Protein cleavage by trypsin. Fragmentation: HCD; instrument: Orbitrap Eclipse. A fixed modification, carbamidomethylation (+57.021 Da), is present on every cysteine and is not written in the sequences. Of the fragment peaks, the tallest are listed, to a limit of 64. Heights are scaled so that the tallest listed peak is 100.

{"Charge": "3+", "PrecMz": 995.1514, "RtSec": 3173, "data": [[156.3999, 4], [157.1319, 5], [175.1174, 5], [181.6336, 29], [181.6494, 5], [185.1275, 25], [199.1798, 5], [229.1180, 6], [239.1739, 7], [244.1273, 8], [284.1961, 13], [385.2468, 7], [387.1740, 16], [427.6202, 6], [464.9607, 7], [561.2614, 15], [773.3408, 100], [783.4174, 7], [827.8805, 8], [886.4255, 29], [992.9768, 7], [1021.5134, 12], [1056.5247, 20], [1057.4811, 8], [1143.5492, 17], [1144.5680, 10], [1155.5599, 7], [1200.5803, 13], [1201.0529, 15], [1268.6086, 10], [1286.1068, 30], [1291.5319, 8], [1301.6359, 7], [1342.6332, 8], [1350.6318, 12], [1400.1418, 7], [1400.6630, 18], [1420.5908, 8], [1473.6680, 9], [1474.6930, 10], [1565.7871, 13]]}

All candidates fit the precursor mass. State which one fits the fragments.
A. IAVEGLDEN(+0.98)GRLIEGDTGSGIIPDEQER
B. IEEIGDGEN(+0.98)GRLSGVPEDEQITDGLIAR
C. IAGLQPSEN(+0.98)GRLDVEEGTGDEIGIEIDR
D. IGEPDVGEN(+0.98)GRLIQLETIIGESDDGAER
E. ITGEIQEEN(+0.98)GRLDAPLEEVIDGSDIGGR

A; IAVEGLDEN(+0.98)GRLIEGDTGSGIIPDEQER. b and y ions with a match: 19 for A, 1 for B, 3 for C, 2 for D and 1 for E.

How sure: 0.95
Fragment matches: 175.1174 [y1] | 561.2614 [y4] | 773.3408 [y6] | 387.1740 [y6++] | 886.4255 [y7] | 1056.5247 [y9] | 1143.5492 [y10] | 1200.5803 [y11] | 1301.6359 [y12] | 1473.6680 [y14] | 1021.5134 [y19++] | 1201.0529 [y22++] | 1286.1068 [y24++] | 1350.6318 [y25++] | 1400.1418 [y26++] | 185.1275 [b2] | 284.1961 [b3] | 1155.5599 [b11] | 992.9768 [b20++] | 157.1319 [a2] | 229.1180 [int. VE]